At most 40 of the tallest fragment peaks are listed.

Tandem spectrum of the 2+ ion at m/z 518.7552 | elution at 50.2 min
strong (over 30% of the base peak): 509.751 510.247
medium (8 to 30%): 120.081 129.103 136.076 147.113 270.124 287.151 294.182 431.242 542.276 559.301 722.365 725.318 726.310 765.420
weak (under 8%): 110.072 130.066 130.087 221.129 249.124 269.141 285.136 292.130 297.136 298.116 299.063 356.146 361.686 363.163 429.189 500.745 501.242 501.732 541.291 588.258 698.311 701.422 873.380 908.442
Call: QWYQHFK (prob. 0.99)
Mods: none
Formula: C51H65N13O11
Calculated monoisotopic mass: 1035.4926 Da
Explained intensity: 81%
From protein: Ribitol-5-phosphate xylosyltransferase 1 (RXYLT1, Q9Y2B1)
Location: 416-422
Order not shown by the fragments: none
Peak annotations: 110.072 imm. H; 120.081 imm. F; 129.103 y_1-H2O+; 130.087 y_1-NH3+; 136.076 imm. Y; 147.113 y_1+; 285.136 HF internal; 287.151 a_2+; 292.130 YQ internal; 294.182 y_2+; 297.136 b_2-H2O+; 298.116 b_2-NH3+; 361.686 y_5++; 363.163 b_5-H2O++; 429.189 YQH internal; 431.242 y_3+; 509.751 p-H2O++; 510.247 p-NH3++; 541.291 y_4-H2O+; 542.276 y_4-NH3+; 559.301 y_4+; 588.258 b_4-H2O+; 722.365 y_5+; 725.318 b_5-H2O+; 908.442 y_6+

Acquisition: Species sampled: Homo sapiens. The peptide ions were fragmented by HCD.